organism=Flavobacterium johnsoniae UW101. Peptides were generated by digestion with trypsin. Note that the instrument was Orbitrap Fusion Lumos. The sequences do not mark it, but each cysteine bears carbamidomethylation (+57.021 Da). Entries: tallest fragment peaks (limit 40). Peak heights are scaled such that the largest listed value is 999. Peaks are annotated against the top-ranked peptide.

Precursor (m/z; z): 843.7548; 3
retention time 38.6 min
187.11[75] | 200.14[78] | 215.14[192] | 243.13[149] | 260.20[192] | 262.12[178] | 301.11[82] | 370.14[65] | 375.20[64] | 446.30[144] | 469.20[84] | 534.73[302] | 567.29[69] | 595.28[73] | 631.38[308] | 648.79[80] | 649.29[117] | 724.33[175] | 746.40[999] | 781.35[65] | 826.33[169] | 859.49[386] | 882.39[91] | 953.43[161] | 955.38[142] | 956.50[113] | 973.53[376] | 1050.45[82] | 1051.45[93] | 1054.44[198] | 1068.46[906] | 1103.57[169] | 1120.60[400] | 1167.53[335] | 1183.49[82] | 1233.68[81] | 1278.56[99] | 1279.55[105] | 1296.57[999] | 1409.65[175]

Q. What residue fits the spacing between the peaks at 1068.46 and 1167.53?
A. The peaks are 99.07 apart, matching valine (V) with residue mass 99.07.

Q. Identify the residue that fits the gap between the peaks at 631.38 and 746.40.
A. Measured gap 115.02 versus residue mass 115.03: a match to asparagine (N) with deamidation.

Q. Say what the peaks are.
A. 260.20 is y2 +LK; 446.30 is y4 +SV; 631.38 is y6 +GQ; 746.40 is y7 +N(deam); 859.49 is y8 +I; 973.53 is y9 +N; 1120.60 is y10 +F; 1233.68 is y11 +I; 243.13 is b2 +IE; 595.28 is b5 +TNH; 724.33 is b6 +E; 781.35 is b7 +G; 882.39 is b8 +T; 953.43 is b9 +A; 1068.46 is b10 +D; 534.73 is b10 2+; 1167.53 is b11 +V; 1296.57 is b12 +E; 648.79 is b12 2+; 1409.65 is b13 +I; 956.50 is y9-NH3; 1103.57 is y10-NH3; 1050.45 is b10-H2O; 1278.56 is b12-H2O; 1279.55 is b12-NH3; 215.14 is a2; 567.29 is a5; 187.11 is int. SV; 262.12 is int. FN; 301.11 is int. N(deam)GQ; 375.20 is int. IFN; 649.29 is b12 2+ isotope; 1051.45 is b10-H2O isotope

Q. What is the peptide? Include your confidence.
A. IETNHEGTADVEIFNIN(deam)GQSVLK - 0.99

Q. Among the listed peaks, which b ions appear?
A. b2, b5, b6, b7, b8, b9, b10, b11, b12 and b13.

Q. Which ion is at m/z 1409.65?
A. The ion observed at m/z 1409.65 is b13. It represents the first 13 residues (IETNHEGTADVEI), charge 1+.

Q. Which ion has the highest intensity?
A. That peak, m/z 746.40, is y7: the last 7 residues (NGQSVLK), charge 1+.